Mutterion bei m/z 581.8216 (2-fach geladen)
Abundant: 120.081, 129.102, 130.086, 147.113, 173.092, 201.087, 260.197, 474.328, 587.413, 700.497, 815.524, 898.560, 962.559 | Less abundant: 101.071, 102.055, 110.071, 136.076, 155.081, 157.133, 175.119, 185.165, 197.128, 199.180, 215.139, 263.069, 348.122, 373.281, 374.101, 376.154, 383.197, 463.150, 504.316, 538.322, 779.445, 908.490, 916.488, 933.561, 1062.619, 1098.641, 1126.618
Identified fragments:
| m/z | ion |
|---|---|
| 147.113 | y1 |
| 260.197 | y2 |
| 373.281 | y3 |
| 474.328 | y4 |
| 587.413 | y5 |
| 700.497 | y6 |
| 815.524 | y7 |
| 962.559 | y8 |
| 201.087 | b2 |
| 348.122 | b3 |
| 463.150 | b4 |
| 129.102 | y1-18 |
| 130.086 | y1-17 |
| 898.560 | y8-64 |
| 173.092 | a2 |
| 197.128 | internal LT-18 |
| 215.139 | internal LT |
| 263.069 | internal M(ox)D |
| 376.154 | internal M(ox)DL |
| 102.055 | immonium E |
Match: AEM(ox)DLLTIIK
ID confidence: 99%
Next best: none in contention
Mods: oxidation on M3
Elemental formula: C51H91N11O17S
Monoisotopic mass: 1161.6315 Da
Precursor mass error: -2.5 ppm
Share of listed intensity explained: 71%
Bonds covered: 8 of 9
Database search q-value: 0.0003

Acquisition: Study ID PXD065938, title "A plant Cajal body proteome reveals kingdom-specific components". The material is from Nicotiana benthamiana. The sample: material: leaf nuclear fractions and isolated Cajal bodies; extract: fluorescence-activated sorted nuclei and particles, crosslink reversed; method: label-free, Orbitrap Exploris 480, top20 HCD; pooled peak list. The protein sample was treated with trypsin for digestion. Note that fragments of known charge are reported as if singly charged.